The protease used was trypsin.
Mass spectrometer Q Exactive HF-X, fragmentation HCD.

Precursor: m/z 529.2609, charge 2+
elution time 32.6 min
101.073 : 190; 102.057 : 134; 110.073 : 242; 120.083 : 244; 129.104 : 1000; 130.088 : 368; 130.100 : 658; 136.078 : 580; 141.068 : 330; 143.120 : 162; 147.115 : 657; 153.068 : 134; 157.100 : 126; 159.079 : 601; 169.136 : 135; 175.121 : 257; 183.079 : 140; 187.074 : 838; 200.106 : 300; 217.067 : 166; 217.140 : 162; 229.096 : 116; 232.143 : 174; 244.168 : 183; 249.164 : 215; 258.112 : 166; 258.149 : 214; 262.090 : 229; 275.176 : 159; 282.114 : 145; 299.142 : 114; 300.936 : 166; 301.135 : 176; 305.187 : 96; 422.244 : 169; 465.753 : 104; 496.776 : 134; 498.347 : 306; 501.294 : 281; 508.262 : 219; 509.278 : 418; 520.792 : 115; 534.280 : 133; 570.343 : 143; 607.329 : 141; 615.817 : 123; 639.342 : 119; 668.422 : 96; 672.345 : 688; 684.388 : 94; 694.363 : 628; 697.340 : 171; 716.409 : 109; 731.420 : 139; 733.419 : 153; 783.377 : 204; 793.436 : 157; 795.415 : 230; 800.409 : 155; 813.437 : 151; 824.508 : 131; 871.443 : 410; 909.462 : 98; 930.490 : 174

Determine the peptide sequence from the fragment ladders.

The 2+ precursor at m/z 529.2609 corresponds to a neutral mass of 1056.507 Da.

The y ions, taken from the C-terminus, build up from water plus a proton (19.018):
y1 147.115: +128.097 = K
y2 275.176: +128.061 = Q
y3 422.244: +147.068 = F
y4 509.278: +87.034 = S
y5 672.345: +163.067 = Y
y6 800.409: +128.064 = Q
y7 871.443: +71.034 = A
From the final y ion to the whole peptide (MH+): 186.07 = maybe W, or A + D, or E + G; order not shown

b series from the N-terminal end, starting value H+ (1.007):
b? 187.074: +186.067 = maybe W, or A + D, or E + G; order not shown
b? 258.112: +71.038 = A

Partial sequence: [186.067]AQYSFQK.

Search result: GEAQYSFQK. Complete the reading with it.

Gap 186.067 -> GE (186.064)
Peptide mass: 1056.488 Da (calculated).

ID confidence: 99%
Peak annotations: 101.073: imm. Q, 102.057: imm. E, 120.083: imm. F, 129.104: y1-H2O, 130.088: y1-NH3, 136.078: imm. Y, 147.115: y1, 159.079: a2, 187.074: b2, 258.112: b3, 258.149: y2-NH3, 275.176: y2, 422.244: y3, 509.278: y4, 672.345: y5, 783.377: y6-NH3, 800.409: y6, 871.443: y7